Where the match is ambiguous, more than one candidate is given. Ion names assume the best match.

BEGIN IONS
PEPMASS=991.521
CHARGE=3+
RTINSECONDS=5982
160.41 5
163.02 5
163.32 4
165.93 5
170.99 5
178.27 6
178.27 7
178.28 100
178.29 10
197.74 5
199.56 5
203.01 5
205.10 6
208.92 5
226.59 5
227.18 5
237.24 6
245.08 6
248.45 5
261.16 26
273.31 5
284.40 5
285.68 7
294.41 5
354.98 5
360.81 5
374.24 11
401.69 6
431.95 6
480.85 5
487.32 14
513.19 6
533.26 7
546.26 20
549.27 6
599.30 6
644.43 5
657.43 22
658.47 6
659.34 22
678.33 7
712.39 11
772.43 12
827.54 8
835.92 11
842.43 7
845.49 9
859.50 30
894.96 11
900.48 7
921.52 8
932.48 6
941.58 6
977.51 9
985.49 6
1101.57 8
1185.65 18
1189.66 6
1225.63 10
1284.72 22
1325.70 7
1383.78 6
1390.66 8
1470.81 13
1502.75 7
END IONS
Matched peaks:
y2 +NK: 261.16
y3 +I: 374.24
y4 +L: 487.32
y6 +GL: 657.43
y8 +GI: 827.54
y9 +N: 941.58
y11 +DE: 1185.65
y12 +V: 1284.72
y13 +V: 1383.78
y14 +S: 1470.81
b5: 546.26
b6 +I: 659.34
b7 +I: 772.43
b8 +Q: 900.48
b14: 1502.75
a2: 205.10
Likeliest peptide: TMLEAIIQSSDEAISVVDENGIGLLINK
Est. probability: 99%
Mods: none | Chemical formula: C128H218N32O46S | Calculated monoisotopic mass: 2971.5424 Da | Species: Bacillus subtilis | Observed mass: 2971.541 Da | Residues whose order the peaks leave open: T1-A5, S9-I14, D18-E19, G21-I22, G23-L24, N27-K28

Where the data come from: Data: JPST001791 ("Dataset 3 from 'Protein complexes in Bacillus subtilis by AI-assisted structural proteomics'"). The biological material was derived from Bacillus subtilis subsp. subtilis str. 168. Sample details: strain: 168; material: cells, soluble proteome; treatment: in-cell crosslinking with DSSO; extract: crosslinked peptides enriched by cation exchange and size exclusion chromatography. Cleaved with trypsin. What were the spectra measured on? Orbitrap Fusion Lumos.